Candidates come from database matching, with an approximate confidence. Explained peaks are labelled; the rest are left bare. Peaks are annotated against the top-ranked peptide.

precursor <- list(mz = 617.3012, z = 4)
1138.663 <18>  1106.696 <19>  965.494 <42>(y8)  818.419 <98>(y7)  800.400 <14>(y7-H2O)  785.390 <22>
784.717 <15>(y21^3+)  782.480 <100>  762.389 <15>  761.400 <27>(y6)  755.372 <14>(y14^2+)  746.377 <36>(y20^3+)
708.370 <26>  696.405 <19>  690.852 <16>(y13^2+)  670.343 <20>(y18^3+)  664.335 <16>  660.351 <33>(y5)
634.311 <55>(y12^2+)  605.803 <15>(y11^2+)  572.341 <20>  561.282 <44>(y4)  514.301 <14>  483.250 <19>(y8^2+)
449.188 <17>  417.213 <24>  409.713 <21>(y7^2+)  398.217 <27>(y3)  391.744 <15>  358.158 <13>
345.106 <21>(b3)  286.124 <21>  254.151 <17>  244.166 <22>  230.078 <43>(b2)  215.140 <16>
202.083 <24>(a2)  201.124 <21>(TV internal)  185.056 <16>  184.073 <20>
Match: NDDLEELKELGSGTFGTVYH[Carbamidomethyl]GK
How sure: medium
Neutral mass: 2465.176 Da

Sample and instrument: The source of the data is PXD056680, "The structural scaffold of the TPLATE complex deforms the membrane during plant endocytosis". Origin (species): Arabidopsis thaliana. Protease: trypsin.